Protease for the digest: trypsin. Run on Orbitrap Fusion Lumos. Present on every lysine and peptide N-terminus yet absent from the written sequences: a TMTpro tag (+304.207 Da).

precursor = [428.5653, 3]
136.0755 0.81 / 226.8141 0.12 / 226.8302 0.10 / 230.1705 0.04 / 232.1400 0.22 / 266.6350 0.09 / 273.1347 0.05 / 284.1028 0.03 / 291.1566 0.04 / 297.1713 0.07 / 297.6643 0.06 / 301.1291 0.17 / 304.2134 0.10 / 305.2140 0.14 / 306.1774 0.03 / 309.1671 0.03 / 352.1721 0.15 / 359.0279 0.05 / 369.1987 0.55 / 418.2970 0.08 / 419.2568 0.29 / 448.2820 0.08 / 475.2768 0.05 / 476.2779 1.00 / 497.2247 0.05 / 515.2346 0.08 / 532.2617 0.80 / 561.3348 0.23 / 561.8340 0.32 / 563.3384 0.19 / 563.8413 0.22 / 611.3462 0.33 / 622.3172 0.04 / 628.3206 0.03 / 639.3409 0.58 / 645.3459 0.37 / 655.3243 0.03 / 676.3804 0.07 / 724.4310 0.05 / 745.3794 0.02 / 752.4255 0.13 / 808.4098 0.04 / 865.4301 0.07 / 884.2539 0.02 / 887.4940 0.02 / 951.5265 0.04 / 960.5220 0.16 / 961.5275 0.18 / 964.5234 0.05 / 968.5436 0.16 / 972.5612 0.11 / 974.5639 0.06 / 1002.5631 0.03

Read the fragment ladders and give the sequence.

For the precursor at m/z 428.5653 in charge state 3+, the neutral mass is 1282.674 Da.

y series, C-terminal residue first, counted from water plus a proton (19.018):
y2 232.1400: +213.1222 = maybe G + R, or N + V; order not shown
y3 369.1987: +137.0587 = H
y4 532.2617: +163.0630 = Y
y5 645.3459: +113.0842 = L/I
y6 808.4098: +163.0639 = Y
y7 865.4301: +57.0203 = G
The last y ion falls 418.25 short of MH+, which corresponds to N with the terminal +304.21

Start at 1.007 (a proton) and follow the b series from the N-terminus:
b1 419.2568: +418.2495 = N with the terminal +304.21
b2 476.2779: +57.0211 = G
b3 639.3409: +163.0630 = Y
b4 752.4255: +113.0846 = L/I

These singly charged ions give only part of the sequence: NGYLYH<213.1222>. I and L are not distinguished.

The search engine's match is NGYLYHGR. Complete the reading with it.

Gap 213.1222 -> GR (213.123)
The peptide's calculated mass is 1282.674 Da.

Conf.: high, 99%
Fragment matches:
  136.08 Y immonium
  232.14 y2
  266.64 y4++
  273.13 internal YH-CO
  301.13 internal YH
  305.21 whole tag
  352.17 y3-NH3
  369.20 y3
  419.26 b1
  448.28 a2
  476.28 b2
  515.23 y4-NH3
  532.26 y4
  611.35 a3
  622.32 b3-NH3
  628.32 y5-NH3
  639.34 b3
  645.35 y5
  724.43 a4
  752.43 b4
  808.41 y6
  865.43 y7